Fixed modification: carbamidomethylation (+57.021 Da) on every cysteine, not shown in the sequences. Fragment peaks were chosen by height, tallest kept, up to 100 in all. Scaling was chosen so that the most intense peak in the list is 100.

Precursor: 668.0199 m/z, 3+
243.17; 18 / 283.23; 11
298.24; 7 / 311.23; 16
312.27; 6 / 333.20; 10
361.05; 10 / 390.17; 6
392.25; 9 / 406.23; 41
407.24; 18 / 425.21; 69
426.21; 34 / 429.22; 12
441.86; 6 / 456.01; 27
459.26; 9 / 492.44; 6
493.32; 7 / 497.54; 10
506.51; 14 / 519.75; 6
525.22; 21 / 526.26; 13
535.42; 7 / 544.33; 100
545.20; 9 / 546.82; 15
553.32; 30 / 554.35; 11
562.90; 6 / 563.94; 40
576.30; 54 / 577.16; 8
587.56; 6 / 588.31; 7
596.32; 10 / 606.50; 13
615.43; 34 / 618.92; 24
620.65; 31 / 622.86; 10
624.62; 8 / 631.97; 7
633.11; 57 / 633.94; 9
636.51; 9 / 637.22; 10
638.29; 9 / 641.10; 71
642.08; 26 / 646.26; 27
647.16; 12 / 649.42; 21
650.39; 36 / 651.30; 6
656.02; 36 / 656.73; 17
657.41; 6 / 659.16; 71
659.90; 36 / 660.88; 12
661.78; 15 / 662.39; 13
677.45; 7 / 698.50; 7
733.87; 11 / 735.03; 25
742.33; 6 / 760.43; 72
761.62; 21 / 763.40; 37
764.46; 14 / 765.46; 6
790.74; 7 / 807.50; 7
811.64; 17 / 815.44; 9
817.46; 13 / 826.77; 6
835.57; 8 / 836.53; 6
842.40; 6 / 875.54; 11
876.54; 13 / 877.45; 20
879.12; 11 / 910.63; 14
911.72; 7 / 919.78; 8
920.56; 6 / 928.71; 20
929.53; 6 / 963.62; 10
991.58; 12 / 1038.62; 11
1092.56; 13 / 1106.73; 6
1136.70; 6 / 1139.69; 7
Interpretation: LGDKVNAIVTDLNDGSGSVK
Certainty: 0.99
Molecular formula: C84H144N24O32 | Calculated monoisotopic mass: 2001.0378 Da | Error: +0.0 ppm | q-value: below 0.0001 | Stretches of unproven order: L1-A7, G15-S16
Assignments: 333.20 [y3] | 390.17 [y4] | 406.23 [b8^2] | 456.01 [b9^2] | 459.26 [y5-18] | 506.51 [b10^2] | 546.82 [y11^2] | 563.94 [b11^2] | 596.32 [y12^2] | 620.65 [b12^2] | 649.42 [y7] | 662.39 [precursor-18^3] | 677.45 [b13^2] | 698.50 [b7] | 735.03 [b14^2] | 763.40 [y8] | 764.46 [y8 iso1] | 811.64 [b8] | 835.57 [b17^2] | 876.54 [y9] | 879.12 [b18^2] | 910.63 [b9] | 911.72 [b9 iso1] | 928.71 [b19^2] | 991.58 [y10] | 1092.56 [y11]

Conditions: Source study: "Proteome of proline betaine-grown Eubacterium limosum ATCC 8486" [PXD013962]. Organism: Eubacterium limosum. Digestion enzyme: trypsin. Tandem mass spectra were obtained on Orbitrap Fusion. MS2 resolution: low (0.5 m/z tolerance).